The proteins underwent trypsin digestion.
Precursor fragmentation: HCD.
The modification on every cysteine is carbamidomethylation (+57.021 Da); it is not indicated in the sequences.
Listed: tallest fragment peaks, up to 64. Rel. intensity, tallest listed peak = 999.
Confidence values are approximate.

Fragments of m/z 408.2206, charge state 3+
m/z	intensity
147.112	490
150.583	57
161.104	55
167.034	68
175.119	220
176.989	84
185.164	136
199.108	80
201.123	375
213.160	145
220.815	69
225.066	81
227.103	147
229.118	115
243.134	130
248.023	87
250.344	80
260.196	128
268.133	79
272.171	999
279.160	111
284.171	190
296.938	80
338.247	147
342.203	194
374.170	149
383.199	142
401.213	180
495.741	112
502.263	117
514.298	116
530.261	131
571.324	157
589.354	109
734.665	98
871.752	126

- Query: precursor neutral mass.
  With 1.00728 as the proton mass, (m/z − 1.00728) × 3 = 1221.640 Da.

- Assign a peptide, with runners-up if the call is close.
  1. IVEYFGIEPR - 0.99

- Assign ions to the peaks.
  175.119 (y1+), 185.164 (a2+), 213.160 (b2+), 272.171 (y2+), 342.203 (b3+), 383.199 (y3-H2O+), 401.213 (y3+), 514.298 (y4+), 571.324 (y5+)

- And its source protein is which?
  NADP-dependent malic enzyme (B9G79_09885, A0A1Z3N8R4, Bdellovibrio bacteriovorus), residues 630 to 639; number of other genes with the same peptide: 2.

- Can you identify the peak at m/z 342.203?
  m/z 342.203 is identified as b3+, representing the first 3 residues (IVE), charge 1+.

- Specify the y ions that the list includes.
  y1, y2, y3, y4 and y5.